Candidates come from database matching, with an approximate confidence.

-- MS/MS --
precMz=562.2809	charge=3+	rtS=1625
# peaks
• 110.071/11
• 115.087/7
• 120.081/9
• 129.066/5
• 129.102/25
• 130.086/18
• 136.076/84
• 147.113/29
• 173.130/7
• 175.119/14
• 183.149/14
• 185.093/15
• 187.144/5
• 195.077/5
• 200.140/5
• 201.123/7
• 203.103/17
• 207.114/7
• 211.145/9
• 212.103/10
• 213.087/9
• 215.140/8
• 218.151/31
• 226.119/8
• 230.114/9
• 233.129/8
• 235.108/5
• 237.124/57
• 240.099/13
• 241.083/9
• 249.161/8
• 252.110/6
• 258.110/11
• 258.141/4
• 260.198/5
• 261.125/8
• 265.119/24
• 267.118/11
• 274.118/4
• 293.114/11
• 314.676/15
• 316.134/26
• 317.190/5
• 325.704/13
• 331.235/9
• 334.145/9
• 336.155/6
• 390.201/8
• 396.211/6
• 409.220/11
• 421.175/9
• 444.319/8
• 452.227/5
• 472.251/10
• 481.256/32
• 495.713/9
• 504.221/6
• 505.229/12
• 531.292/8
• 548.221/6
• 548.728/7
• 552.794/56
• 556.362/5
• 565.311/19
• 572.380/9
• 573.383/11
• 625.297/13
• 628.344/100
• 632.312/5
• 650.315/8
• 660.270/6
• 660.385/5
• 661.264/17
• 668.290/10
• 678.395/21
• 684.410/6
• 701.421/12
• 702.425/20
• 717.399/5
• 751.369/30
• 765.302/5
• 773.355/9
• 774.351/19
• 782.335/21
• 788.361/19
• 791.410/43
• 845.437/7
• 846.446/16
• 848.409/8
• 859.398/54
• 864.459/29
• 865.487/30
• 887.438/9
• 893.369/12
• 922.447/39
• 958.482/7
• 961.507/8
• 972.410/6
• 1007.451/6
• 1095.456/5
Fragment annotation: 110.071 -> imm. H, 129.102 -> y1-H2O, 130.086 -> y1-NH3, 136.076 -> imm. Y, 147.113 -> y1, 173.130 -> a2, 201.123 -> b2, 258.141 -> y2-H2O, 390.201 -> y3, 452.227 -> SIHN internal, 495.713 -> y8-NH3^2, 504.221 -> y8^2, 505.229 -> y4, 565.311 -> b5, 660.385 -> b6-H2O, 668.290 -> y5, 678.395 -> b6, 765.302 -> y6-NH3, 782.335 -> y6, 893.369 -> y7-NH3, 1007.451 -> y8
Suggested sequence: LSIHNLPQNYDNEK (99%)
Modifications: none
Formula: C73H113N21O25
Matched intensity: 22%
Bonds covered: 8 of 13
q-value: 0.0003

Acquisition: Species: Drosophila melanogaster. Recorded for this sample: strain: Schneider 2 (S2) cells; material: cultured cells; medium: Sf-900II serum-free medium. The enzyme used for digestion was trypsin.